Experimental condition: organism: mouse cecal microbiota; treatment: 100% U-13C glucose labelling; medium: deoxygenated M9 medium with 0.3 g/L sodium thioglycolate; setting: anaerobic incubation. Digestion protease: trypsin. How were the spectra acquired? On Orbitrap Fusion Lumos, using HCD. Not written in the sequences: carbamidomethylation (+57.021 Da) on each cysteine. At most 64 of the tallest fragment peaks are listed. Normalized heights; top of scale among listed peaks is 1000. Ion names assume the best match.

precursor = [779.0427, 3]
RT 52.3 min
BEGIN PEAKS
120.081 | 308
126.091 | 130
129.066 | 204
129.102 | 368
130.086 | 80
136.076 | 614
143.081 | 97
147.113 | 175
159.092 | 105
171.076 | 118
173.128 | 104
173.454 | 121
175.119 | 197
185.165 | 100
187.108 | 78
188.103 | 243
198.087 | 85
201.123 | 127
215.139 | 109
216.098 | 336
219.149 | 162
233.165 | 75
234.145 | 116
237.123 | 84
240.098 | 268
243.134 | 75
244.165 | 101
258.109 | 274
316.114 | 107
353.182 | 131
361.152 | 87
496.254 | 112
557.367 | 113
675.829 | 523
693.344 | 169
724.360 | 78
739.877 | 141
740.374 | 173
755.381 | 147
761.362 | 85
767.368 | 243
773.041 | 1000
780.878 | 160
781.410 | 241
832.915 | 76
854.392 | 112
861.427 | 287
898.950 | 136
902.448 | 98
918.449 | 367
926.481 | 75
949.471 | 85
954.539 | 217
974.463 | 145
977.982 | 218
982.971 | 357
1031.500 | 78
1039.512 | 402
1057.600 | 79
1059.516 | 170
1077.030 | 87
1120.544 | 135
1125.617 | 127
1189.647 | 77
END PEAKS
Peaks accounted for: 120.081 [immonium F]; 159.092 [immonium W]; 175.119 [y1+]; 215.139 [internal-TL]; 240.098 [b2-H2O+]; 243.134 [internal-LE]; 258.109 [b2+]; 353.182 [b3-H2O+]; 496.254 [y8++]; 675.829 [y11++]; 693.344 [y17+++]; 739.877 [y12++]; 740.374 [y12++ M+1]; 773.041 [parent-H2O+++]; 832.915 [y13++]; 861.427 [y14++]; 918.449 [y15++]; 982.971 [y16++]; 1039.512 [y17++]
Candidate peptides:
1) EQLENGWKPFDRDMETLAR: 99%
Elemental formula: C101H155N29O33S | Calculated mass: 2334.1063 Da | Mass error: -0.0 ppm | Order not shown by the fragments: E1-Q2, P9-D11, R12-A18